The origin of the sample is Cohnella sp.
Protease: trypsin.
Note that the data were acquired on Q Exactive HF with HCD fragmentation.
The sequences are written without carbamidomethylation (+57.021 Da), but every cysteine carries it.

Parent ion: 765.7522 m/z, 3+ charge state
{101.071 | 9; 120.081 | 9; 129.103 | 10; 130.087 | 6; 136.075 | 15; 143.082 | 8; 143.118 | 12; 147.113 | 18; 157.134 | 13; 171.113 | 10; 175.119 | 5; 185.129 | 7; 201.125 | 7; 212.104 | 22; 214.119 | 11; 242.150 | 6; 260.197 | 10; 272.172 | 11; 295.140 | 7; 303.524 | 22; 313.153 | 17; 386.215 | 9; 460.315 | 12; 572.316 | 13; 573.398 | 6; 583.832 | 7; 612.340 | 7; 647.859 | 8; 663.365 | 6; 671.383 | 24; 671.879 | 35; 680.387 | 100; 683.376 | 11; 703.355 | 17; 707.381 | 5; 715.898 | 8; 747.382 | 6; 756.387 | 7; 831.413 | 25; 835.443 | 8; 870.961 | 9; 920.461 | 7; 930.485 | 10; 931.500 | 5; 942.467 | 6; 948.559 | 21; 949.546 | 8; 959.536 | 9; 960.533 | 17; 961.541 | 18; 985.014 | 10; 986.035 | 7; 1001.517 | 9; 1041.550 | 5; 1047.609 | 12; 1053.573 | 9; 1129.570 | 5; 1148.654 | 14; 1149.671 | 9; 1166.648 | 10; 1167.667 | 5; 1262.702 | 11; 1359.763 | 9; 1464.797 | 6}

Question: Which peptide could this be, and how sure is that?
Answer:
1. AAAIDLAGRDVLQAVQMSVNPR - 99%

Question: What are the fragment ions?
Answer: 101.07 (Imm-Q); 143.08 (b2); 175.12 (y1); 214.12 (b3); 242.15 (internal LAG); 272.17 (y2); 386.22 (y3); 572.32 (y5); 583.83 (b12(2+)); 647.86 (b13(2+)); 683.38 (b8); 703.36 (y6); 831.41 (y7); 835.44 (y15(2+)); 870.96 (y16(2+)); 930.49 (y8); 985.01 (y18(2+)); 1001.52 (y9); 1041.55 (y19(2+)); 1053.57 (b11); 1129.57 (y10); 1148.65 (b12-18); 1166.65 (b12); 1464.80 (b15)

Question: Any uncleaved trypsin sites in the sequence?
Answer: 1 left uncut: after R9.